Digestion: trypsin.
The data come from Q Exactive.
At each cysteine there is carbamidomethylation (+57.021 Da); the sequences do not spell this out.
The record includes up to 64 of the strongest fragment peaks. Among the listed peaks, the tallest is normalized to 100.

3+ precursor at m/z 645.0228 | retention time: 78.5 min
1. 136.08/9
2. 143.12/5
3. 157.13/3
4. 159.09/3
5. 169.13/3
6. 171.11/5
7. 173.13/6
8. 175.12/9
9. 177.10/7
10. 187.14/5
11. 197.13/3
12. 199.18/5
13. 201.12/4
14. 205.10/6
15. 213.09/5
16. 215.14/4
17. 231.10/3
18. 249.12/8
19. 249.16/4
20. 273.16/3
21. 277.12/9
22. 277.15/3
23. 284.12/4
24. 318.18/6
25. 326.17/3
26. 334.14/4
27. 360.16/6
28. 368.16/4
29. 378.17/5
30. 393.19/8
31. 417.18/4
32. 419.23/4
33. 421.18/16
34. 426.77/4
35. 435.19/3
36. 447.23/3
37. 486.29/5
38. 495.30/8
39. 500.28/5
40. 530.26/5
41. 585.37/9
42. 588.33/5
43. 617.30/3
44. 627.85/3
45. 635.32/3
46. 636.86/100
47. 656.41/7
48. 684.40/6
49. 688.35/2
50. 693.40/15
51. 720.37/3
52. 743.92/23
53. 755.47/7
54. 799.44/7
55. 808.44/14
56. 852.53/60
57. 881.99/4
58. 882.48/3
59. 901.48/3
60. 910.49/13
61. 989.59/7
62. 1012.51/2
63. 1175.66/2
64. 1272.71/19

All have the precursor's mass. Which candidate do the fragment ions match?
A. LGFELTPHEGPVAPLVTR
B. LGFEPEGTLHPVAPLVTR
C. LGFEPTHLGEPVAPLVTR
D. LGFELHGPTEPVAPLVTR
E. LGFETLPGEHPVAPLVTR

Best fit: E

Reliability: confident, 99%
Annotation: y1 (175.12) | y5 (585.37) | y6 (656.41) | y8 (852.53) | y8++ (426.77) | y9 (989.59) | y9++ (495.30) | y11 (1175.66) | y11++ (588.33) | y12 (1272.71) | y12++ (636.86) | y13++ (693.40) | y14++ (743.92) | y15++ (808.44) | y16++ (881.99) | y17++ (910.49) | b2 (171.11) | b3 (318.18) | b4 (447.23) | y9-H2O++ (486.29) | y12-H2O++ (627.85) | y15-H2O++ (799.44) | y17-H2O++ (901.48) | b5-H2O (530.26) | a2 (143.12) | a4 (419.23) | internal PV-CO (169.13) | internal VT-CO (173.13) | internal GF-CO (177.10) | internal TL-CO (187.14) | internal PV (197.13) | internal VT (201.12) | internal GF (205.10) | internal ET-H2O (213.09) | internal TL (215.14) | internal ET (231.10) | internal FE-CO (249.12) | internal FE (277.12) | internal PGE (284.12) | internal GFE (334.14) | internal FET-H2O (360.16) | internal FET (378.17) | internal PGEH (421.18) | internal GFET (435.19)